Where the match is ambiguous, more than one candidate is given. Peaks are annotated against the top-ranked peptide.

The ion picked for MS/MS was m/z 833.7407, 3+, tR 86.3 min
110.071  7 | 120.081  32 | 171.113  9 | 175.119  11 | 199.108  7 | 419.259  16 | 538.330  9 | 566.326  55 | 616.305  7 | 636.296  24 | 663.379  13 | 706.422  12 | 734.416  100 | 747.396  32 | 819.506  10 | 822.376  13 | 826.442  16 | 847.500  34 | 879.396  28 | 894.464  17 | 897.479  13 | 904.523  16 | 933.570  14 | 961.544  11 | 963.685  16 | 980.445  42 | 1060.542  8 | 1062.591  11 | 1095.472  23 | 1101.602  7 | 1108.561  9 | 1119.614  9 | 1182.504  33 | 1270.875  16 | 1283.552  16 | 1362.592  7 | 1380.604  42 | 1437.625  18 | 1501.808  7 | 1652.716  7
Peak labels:
m/z 175.119: y1
m/z 636.296: y5
m/z 822.376: y6
m/z 879.396: y7
m/z 980.445: y8
m/z 1095.472: y9
m/z 1182.504: y10
m/z 1283.552: y11
m/z 1380.604: y12
m/z 1437.625: y13
m/z 1652.716: y16
m/z 419.259: b1
m/z 566.326: b2
m/z 663.379: b3
m/z 734.416: b4
m/z 847.500: b5
m/z 904.523: b6
m/z 961.544: b7
m/z 1062.591: b8
m/z 1119.614: b9
m/z 1362.592: y12-H2O
m/z 1101.602: b9-H2O
m/z 538.330: a2
m/z 706.422: a4
m/z 819.506: a5
m/z 171.113: internal-IG
m/z 199.108: internal-PT
m/z 120.081: Imm-F
Proposed peptides:
* [TMTpro]-NFPAIGGTGPTSDTGWGC[Carbamidomethyl]MLR: 99%
PTMs: a TMTpro tag on the N-terminus and carbamidomethylation on C18; Elemental formula: C102[13C]7H168N28[15N]2O33S2; Monoisotopic mass: 2498.2007 Da; Intensity explained: 79%; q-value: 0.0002; Protein match: Cysteine protease ATG4B (Atg4b, A0A0G2QC33); Species: Rattus norvegicus; Precursor neutral mass: 2498.200 Da

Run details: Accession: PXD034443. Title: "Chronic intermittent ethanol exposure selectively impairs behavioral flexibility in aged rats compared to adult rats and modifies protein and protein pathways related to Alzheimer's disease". The sample analysed here came from Rattus norvegicus. Sample details: material: hippocampus; time: aged (70 weeks old at start); tmt mix: ethanol gavage and water gavage rats; fraction: 9. Digestion of the proteins employed trypsin. The experiment used Q Exactive HF as its mass spectrometer.